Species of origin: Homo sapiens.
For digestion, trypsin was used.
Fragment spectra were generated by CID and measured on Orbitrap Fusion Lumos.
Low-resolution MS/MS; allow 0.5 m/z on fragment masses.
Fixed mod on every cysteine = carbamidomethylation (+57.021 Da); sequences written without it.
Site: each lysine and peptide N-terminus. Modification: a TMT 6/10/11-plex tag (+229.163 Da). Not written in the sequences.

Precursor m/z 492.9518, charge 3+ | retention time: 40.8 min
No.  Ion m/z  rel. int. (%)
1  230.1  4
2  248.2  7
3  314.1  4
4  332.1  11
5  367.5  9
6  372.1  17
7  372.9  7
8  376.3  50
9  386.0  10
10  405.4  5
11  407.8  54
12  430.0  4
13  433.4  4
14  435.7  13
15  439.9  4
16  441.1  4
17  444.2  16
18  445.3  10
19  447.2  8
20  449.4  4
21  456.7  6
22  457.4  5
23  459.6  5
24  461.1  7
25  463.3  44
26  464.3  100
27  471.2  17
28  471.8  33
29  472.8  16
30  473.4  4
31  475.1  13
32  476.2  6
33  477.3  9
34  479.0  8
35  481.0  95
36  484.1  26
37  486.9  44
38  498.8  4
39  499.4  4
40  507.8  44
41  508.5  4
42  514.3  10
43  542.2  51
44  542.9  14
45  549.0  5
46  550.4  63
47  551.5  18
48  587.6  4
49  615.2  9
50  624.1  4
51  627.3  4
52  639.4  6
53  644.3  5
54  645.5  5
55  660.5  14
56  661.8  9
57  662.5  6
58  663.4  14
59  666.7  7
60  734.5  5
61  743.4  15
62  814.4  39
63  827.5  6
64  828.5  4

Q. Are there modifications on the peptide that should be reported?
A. No, there is none to report.

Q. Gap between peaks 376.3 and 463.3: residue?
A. Gap 87.0: serine (S), residue mass 87.0.

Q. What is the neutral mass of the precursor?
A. Applying (m/z − 1.00728) × 3 yields 1475.834 Da.

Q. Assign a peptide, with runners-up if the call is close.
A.
1. GNDQVAISSK (confidence 0.99)

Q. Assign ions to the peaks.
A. 372.1 b5++ | 376.3 y1 | 407.8 b6++ | 463.3 y2 | 464.3 b7++ | 481.0 y7++ | 486.9 p-H2O+++ | 507.8 b8++ | 542.2 b9-H2O++ | 550.4 y3 | 627.3 b4-NH3 | 644.3 b4 | 663.4 y4 | 734.5 y5 | 743.4 b5 | 814.4 b6

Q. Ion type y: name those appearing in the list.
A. y1, y2, y3, y4, y5 and y7.